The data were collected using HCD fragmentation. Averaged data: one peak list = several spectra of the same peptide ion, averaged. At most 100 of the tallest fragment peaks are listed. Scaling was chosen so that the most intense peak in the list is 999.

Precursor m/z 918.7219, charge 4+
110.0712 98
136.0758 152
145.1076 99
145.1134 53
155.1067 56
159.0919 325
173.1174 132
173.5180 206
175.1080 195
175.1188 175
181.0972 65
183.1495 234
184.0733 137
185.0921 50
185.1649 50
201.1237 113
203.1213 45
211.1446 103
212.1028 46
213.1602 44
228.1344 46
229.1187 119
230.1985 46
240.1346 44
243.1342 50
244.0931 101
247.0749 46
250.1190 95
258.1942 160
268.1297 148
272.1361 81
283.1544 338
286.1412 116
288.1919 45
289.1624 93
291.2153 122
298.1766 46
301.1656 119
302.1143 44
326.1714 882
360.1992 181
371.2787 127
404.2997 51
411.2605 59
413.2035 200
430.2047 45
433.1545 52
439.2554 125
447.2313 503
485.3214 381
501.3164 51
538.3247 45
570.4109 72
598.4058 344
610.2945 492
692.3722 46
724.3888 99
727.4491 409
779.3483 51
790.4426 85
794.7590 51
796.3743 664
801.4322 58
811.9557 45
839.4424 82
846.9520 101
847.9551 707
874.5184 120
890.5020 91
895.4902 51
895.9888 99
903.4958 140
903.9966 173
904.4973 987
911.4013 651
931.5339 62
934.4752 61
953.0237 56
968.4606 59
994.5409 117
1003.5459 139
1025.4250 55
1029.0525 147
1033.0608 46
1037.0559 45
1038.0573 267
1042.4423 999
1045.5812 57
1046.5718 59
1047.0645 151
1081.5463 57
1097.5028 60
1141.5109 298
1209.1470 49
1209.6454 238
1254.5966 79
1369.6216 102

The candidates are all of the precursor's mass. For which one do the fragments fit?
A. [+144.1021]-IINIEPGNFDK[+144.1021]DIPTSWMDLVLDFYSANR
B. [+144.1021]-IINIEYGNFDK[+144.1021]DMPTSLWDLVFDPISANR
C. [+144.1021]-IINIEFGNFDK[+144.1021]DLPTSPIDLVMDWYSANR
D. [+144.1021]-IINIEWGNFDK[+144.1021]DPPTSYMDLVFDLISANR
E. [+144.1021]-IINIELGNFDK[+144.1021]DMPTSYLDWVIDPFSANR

(C)

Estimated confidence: 99%
What each peak is: 175.1188 (y1), 289.1624 (y2), 360.1992 (y3), 447.2313 (y4), 610.2945 (y5), 796.3743 (y6), 911.4013 (y7), 1042.4423 (y8), 1141.5109 (y9), 1254.5966 (y10), 1369.6216 (y11), 258.1942 (b1), 371.2787 (b2), 485.3214 (b3), 598.4058 (b4), 727.4491 (b5), 874.5184 (b6), 931.5339 (b7), 1045.5812 (b8), 790.4426 (b11++), 847.9551 (b12++), 904.4973 (b13++), 953.0237 (b14++), 1003.5459 (b15++), 1047.0645 (b16++), 1209.6454 (b19++), 272.1361 (y2-NH3), 430.2047 (y4-NH3), 779.3483 (y6-NH3), 1025.4250 (y8-NH3), 839.4424 (b12-NH3++), 895.4902 (b13-H2O++), 895.9888 (b13-NH3++), 994.5409 (b15-H2O++), 1038.0573 (b16-H2O++), 230.1985 (a1), 570.4109 (a4), 183.1495 (internal-LP-CO), 185.0921 (internal-SP), 185.1649 (internal-LV-CO), 201.1237 (internal-DL-CO), 211.1446 (internal-LP), 213.1602 (internal-LV), 228.1344 (internal-IN), 229.1187 (internal-DL), 243.1342 (internal-IE), 247.0749 (internal-MD), 268.1297 (internal-PTS-H2O), 286.1412 (internal-PTS), 298.1766 (internal-SPI), 302.1143 (internal-DW), 326.1714 (internal-DLP), 413.2035 (internal-SPID), 433.1545 (internal-MDW), 439.2554 (internal-PIDL), 501.3164 (internal-K[+144.1021]DL), 538.3247 (internal-PIDLV), 136.0758 (imm. Y), 159.0919 (imm. W), 145.1076 (whole tag), 1046.5718 (b8 isotope)